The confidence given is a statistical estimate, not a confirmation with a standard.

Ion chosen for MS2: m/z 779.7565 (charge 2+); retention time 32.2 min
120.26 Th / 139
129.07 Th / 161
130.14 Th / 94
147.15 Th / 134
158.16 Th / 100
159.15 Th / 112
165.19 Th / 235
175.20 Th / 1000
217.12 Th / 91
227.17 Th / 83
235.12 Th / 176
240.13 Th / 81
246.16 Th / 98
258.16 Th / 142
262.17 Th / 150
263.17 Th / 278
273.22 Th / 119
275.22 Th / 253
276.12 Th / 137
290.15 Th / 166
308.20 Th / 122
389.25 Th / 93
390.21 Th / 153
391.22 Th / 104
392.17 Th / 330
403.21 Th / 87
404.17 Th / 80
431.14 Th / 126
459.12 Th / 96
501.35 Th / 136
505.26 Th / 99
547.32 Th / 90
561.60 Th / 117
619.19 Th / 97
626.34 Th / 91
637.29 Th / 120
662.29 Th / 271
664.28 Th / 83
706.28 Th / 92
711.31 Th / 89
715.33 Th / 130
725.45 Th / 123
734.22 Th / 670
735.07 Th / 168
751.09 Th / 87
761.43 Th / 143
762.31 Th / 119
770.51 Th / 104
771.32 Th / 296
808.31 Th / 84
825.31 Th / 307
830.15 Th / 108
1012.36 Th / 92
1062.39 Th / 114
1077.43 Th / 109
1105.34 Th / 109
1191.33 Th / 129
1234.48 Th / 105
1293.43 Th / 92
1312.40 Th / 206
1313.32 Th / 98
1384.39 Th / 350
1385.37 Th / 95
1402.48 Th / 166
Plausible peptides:
1. FC[Carbamidomethyl]EC[Carbamidomethyl]DNFNC[Carbamidomethyl]DR plus a sodium ion in place of a proton (+21.982 Da), site not determined (high, 90%)
Protein match: Integrin beta-1 (ITGB1, P05556); Neutral mass: 1557.498 Da
Fragment matches:
mz,ion
175.20,y1
290.15,y2
308.20,b2
431.14,a3
459.12,b3
619.19,b4
626.34,y9^2
711.31,y5
734.22,b5
735.07,b5 isotope
808.31,y6-NH3
825.31,y6
830.15,b6-H2O
1384.39,b10
1385.37,b10 isotope

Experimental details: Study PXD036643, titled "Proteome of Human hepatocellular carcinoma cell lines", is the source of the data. The sample originates from Homo sapiens. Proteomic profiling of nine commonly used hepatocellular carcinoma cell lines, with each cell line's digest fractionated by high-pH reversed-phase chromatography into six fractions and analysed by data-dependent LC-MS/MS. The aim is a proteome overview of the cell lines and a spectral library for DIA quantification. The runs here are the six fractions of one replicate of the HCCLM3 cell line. Conditions of this sample: run type: fraction series; strain: HCCLM3; material: cultured cells; health: hepatocellular carcinoma; medium: DMEM with 10% fetal bovine serum; extract: whole-cell lysate tryptic peptides, high-pH reversed-phase fractionated; fraction: 1. Proteins were proteolysed with trypsin. The mass spectrometer used was Q Exactive HF, with HCD as the fragmentation method. Fragment tolerance: 0.5 m/z.